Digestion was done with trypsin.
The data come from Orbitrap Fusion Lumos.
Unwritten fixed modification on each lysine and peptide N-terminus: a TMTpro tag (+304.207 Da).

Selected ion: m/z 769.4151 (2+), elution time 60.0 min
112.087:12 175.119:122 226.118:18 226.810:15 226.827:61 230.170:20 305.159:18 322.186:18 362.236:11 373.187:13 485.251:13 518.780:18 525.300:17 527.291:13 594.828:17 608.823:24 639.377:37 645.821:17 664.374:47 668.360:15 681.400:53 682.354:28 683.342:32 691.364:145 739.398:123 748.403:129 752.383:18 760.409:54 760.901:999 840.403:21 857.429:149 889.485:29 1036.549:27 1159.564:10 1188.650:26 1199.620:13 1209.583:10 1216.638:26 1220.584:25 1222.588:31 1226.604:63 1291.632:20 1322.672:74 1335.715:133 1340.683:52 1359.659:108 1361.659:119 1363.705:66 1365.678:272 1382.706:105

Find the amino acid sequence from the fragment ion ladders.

The neutral mass is 1536.816 Da for the 2+ precursor at m/z 769.4151.

y series, C-terminal end first, starting from the mass of water plus a proton (19.018):
y1 175.119: +156.101 = R
y2 322.186: +147.067 = F
y3 485.251: +163.065 = Y
y(n) 857.429: +372.178 = a mass that would fit W + W
Remainder from the last y ion to MH+: 680.39 = unidentified residues

b series (read from the N-terminus; start 1.007, a proton):
b1 362.236: +361.229 = G with the terminal +304.21
b2 525.300: +163.064 = Y
b3 681.400: +156.100 = R
b(n) 1216.638: +535.238 = unidentified residues
b(n) 1363.705: +147.067 = F
Final b -> MH+ less water: 156.11 = R

Partial sequence: GYR[372.178 Da]YFR.

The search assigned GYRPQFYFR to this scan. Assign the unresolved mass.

372.178 Da is PQF, whose residues add up to 372.180.
Calculated mass 1536.816 Da; observed 1536.816 Da.

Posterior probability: 0.99
Peak labels:
m/z 760.901: p-NH3++
m/z 857.429: y6
m/z 1335.715: a8
m/z 175.119: y1
m/z 1363.705: b8
m/z 760.409: p-H2O++
m/z 681.400: b3
m/z 664.374: b3-NH3
m/z 889.485: b5-NH3
m/z 682.354: b8++
m/z 1036.549: b6-NH3
m/z 1216.638: b7
m/z 1188.650: a7
m/z 608.823: b7++
m/z 840.403: y6-NH3
m/z 518.780: b6-NH3++
m/z 226.118: PQ internal
m/z 322.186: y2
m/z 305.159: y2-NH3
m/z 525.300: b2
m/z 1199.620: b7-NH3
m/z 485.251: y3
m/z 373.187: PQF internal
m/z 527.291: b6++
m/z 112.087: immonium R-NH3
m/z 362.236: b1
m/z 1159.564: y8-NH3